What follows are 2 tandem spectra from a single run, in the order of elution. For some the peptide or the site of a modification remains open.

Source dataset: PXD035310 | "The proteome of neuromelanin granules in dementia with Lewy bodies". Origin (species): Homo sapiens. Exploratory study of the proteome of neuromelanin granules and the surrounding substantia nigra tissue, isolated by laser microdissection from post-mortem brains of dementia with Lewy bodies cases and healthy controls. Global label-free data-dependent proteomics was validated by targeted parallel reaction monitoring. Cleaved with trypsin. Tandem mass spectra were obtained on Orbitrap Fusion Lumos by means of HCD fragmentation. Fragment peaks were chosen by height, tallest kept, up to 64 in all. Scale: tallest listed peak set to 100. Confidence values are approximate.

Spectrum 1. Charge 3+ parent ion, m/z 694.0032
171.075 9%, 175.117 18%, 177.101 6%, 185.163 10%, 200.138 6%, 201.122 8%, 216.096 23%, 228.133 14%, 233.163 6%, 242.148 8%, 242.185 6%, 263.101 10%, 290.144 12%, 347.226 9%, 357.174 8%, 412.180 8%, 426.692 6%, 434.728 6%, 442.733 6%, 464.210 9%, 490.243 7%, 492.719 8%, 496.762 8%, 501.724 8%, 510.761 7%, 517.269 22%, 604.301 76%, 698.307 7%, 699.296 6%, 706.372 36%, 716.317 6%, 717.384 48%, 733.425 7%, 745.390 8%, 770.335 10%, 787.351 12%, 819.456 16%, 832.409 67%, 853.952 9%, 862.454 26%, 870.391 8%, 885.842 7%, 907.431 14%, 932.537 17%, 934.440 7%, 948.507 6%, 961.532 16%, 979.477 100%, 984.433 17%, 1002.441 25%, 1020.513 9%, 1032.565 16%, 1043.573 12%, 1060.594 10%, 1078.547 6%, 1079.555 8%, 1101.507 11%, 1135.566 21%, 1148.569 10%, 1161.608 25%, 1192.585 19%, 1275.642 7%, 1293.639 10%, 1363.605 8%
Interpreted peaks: 175.117: y1, 290.144: y2, 517.269: y4, 604.301: y5, 717.384: y6, 832.409: y7, 979.477: y8, 490.243: y8 2+, 1078.547: y9, 1135.566: y10, 1192.585: y11, 1293.639: y12, 216.096: b2, 716.317: b8, 787.351: b9, 1002.441: b12, 1101.507: b13, 1363.605: b15, 698.307: b8-H2O, 870.391: b10-H2O, 984.433: b12-H2O, 200.138: int NL-CO, 201.122: int IS, 228.133: int NL, 263.101: int FD
Putative peptide: [Carbamidomethyl]-GTGGVDTAATGGVFDISNLDR
Confidence: unlikely
Could also be: GTGGVD[Carbamidomethyl]TAATGGVFDISNLDR (unlikely)

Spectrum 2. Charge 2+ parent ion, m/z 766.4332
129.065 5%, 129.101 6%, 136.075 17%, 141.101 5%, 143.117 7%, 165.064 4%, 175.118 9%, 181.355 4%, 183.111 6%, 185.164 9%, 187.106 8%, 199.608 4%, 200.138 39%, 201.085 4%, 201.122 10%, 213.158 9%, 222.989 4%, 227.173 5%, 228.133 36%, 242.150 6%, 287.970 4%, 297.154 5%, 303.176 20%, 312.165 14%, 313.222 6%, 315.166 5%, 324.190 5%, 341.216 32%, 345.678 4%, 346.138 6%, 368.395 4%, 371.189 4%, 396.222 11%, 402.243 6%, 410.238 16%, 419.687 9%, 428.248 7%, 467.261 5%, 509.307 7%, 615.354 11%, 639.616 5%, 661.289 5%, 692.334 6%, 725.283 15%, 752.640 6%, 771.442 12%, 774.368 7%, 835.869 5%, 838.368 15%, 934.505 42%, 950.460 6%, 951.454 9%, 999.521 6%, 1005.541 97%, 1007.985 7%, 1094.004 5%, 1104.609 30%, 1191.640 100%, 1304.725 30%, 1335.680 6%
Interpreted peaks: 175.118: y1, 303.176: y3, 402.243: y4, 615.354: y6, 771.442: y7, 934.505: y8, 1005.541: y9, 1104.609: y10, 1191.640: y11, 1304.725: y12, 228.133: b2, 341.216: b3, 428.248: b4, 324.190: b3-NH3, 410.238: b4-H2O, 509.307: b5-H2O, 200.138: a2, 313.222: a3, 129.065: int GA, 183.111: int LS-H2O, 187.106: int SV, 201.122: int LS, 227.173: int LL, 136.075: imm Y
Putative peptide: NLLSVAYK[Formyl]NVVGAR
Confidence: probable
Elemental formula: C68H114N20O20; Mass error: +0.0 ppm; Share of listed intensity explained: 70%